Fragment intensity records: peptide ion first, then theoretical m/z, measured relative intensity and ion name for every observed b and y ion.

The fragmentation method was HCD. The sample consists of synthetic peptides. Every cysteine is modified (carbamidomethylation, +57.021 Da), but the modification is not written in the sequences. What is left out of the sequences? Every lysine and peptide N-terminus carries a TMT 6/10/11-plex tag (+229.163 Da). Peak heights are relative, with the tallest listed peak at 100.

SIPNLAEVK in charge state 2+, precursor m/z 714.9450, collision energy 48
317.202	100	b1
376.276	24	y1
430.286	24	b2
475.344	14	y2
604.387	6	y3
641.382	8	b4
675.424	7	y4
754.466	3	b5
788.508	3	y5
825.503	1	b6
902.551	1	y6
954.546	1	b7
999.604	4	y7

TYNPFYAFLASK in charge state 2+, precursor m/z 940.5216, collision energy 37
331.218	50	b1
376.276	31	y1
463.308	48	y2
494.281	43	b2
534.345	50	y3
608.324	100	b3
647.429	34	y4
705.377	12	b4
794.497	37	y5
852.445	33	b5
865.534	40	y6
1015.509	29	b6
1028.598	25	y7
1086.546	34	b7
1175.666	8	y8
1233.614	21	b8
1272.719	44	y9
1346.698	12	b9
1386.762	8	y10
1417.735	8	b10
1504.767	2	b11
1549.825	6	y11

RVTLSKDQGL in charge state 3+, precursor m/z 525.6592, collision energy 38
132.102	57	y1
189.123	57	y2
193.639	43	b1++
293.697	29	b3++
350.239	14	b4++
386.271	14	b1
572.384	14	b6++
629.898	100	b7++
693.927	29	b8++
722.438	14	b9++
876.499	29	y6

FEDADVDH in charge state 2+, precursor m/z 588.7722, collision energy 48
156.077	100	y1
271.104	17	y2
370.172	1	y3
377.239	15	b1
506.281	13	b2
621.308	39	b3
692.345	6	b4
807.372	24	b5

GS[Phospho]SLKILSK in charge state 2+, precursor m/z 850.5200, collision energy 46
287.192	66	b1
376.276	86	y1
454.190	6	b2
463.308	100	y2
523.871	7	y5++
576.392	72	y3
580.413	7	y6++
623.929	8	y7++
689.476	40	y4
1046.734	8	y5

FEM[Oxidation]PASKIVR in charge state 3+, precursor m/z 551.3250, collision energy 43
175.119	100	y1
274.187	9	y2
372.768	12	y4++
377.239	37	b1
387.271	8	y3
416.284	6	y5++
451.803	3	y6++
500.329	40	y7++
506.281	57	b2
633.352	3	b7++
653.317	11	b3
831.561	4	y5
902.598	2	y6
999.651	13	y7
1275.729	9	y9

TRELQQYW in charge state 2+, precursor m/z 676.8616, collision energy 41
205.097	83	y1
331.218	29	b1
365.226	26	b4++
368.160	26	y2
429.256	77	b5++
487.319	29	b2
493.285	43	b6++
616.362	26	b3
729.446	49	b4
857.504	100	b5
985.563	37	b6

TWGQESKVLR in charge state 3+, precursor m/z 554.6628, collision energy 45
175.119	100	y1
288.203	13	y2
331.218	43	b1
372.768	2	y4++
387.271	10	y3
416.284	15	y5++
480.806	3	y6++
517.297	25	b2
544.835	3	y7++
573.346	14	y8++
574.319	41	b3
638.359	26	b7++
666.385	19	y9++
687.893	6	b8++
702.377	26	b4
744.435	9	b9++
831.420	15	b5
831.561	7	y5
918.452	12	b6
960.604	7	y6
1088.662	2	y7
1145.684	17	y8

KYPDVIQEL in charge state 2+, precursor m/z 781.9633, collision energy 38
132.102	5	y1
389.203	1	y3
481.789	100	b4++
531.323	34	b5++
587.428	8	b1
587.865	24	b6++
651.895	19	b7++
716.416	8	b8++
750.491	5	b2
962.571	12	b4
1061.640	7	b5
1174.724	4	b6

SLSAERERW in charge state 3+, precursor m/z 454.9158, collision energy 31
317.202	50	b1
323.675	30	y4++
361.198	30	y2
430.286	100	b2
437.253	30	b6++
490.241	40	y3
501.775	40	b7++
517.318	90	b3
523.773	10	y8++
579.825	10	b8++
588.355	70	b4
717.398	50	b5

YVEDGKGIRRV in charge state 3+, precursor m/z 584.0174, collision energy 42
274.187	30	y2
393.234	48	b1
430.288	4	y3
492.302	25	b2
507.840	100	y7++
565.354	8	y8++
575.829	10	b6++
604.340	29	b7++
621.345	34	b3
629.875	10	y9++
660.882	18	b8++
679.409	10	y10++
736.371	95	b4
738.932	53	b9++

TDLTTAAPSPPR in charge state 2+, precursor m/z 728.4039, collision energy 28
175.119	7	y1
272.172	3	y2
331.218	22	b1
369.224	24	y3
446.245	100	b2
553.309	28	y5
559.329	19	b3
624.346	14	y6
660.377	14	b4
695.383	15	y7
761.424	10	b5
796.431	15	y8
832.461	17	b6
897.479	19	y9
903.498	40	b7
1010.563	47	y10
1087.583	21	b9
1125.590	14	y11
1281.689	2	b11